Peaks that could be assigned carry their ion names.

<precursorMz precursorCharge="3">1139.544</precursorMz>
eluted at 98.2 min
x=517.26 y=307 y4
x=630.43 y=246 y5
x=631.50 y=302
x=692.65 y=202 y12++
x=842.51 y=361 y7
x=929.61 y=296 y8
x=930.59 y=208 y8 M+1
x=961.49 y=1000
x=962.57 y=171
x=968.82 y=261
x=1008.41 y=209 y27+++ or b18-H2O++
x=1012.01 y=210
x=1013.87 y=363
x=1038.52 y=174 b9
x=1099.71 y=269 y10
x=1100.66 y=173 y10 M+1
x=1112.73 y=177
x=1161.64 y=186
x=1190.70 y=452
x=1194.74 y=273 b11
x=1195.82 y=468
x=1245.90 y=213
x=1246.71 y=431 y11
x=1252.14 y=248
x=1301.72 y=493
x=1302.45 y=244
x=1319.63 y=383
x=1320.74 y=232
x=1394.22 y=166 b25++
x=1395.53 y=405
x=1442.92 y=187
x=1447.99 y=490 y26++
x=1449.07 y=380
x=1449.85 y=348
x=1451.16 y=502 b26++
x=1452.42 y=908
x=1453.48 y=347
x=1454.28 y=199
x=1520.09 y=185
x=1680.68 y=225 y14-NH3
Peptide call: FSC(+57.02)KPGFTIVGPNSVQC(+47.98)YHFGLSPDLPIC(+57.02)K
Confidence: unlikely, 35%
Other possibilities: other (likely, 65%)

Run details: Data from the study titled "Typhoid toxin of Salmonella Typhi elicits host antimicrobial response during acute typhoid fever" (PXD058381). In terms of species, the sample is from Homo sapiens. Conditions of this sample: material: blood plasma, immunodepleted of 14 abundant proteins. The proteins were cleaved with trypsin. Instrument: LTQ Orbitrap Elite (fragmentation by CID). MS2 resolution: low (0.5 m/z tolerance).